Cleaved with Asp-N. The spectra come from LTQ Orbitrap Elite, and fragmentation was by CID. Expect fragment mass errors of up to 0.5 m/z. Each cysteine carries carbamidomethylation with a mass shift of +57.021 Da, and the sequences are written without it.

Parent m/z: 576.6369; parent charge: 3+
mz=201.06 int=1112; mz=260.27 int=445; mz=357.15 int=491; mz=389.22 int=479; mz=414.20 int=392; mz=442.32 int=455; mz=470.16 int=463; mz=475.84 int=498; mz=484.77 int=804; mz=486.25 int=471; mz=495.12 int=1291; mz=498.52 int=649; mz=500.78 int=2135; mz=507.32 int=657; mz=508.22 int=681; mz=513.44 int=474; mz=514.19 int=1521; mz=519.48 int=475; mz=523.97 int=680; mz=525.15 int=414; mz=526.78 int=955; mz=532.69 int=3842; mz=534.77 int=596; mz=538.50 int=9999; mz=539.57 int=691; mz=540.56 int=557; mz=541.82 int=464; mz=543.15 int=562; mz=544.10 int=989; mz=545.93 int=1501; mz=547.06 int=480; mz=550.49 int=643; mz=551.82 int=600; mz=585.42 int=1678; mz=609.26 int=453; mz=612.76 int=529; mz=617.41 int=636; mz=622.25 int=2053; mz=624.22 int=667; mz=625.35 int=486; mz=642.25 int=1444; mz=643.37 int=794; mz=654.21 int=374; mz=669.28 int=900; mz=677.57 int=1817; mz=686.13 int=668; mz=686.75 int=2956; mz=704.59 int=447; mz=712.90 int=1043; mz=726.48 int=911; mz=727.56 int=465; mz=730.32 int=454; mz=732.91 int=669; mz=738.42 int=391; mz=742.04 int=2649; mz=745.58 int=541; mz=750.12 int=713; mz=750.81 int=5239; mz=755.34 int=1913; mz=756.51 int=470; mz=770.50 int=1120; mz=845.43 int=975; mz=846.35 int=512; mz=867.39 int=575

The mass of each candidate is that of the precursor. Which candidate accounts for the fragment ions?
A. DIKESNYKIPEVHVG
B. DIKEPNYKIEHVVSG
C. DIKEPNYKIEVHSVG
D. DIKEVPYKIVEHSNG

Option: D; peptide: DIKEVPYKIVEHSNG.

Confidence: 0.99
Peak annotations: a_2 201.06, b_3 357.15, y_4 414.20, y_8 2+ 442.32, b_12 3+ 484.77, b_4 486.25, y_13 3+ 500.78, y_9 2+ 523.97, y_14 3+ 538.50, y_5 543.15, b_9 2+ 544.10, b_5 585.42, y_11 2+ 622.25, y_6-H2O 624.22, y_6 642.25, y_6 iso1 643.37, y_12-H2O 2+ 677.57, y_12 2+ 686.75, b_12 2+ 726.48, y_13 2+ 750.81, y_7 755.34, y_7 iso1 756.51, b_7 845.43, b_7 iso1 846.35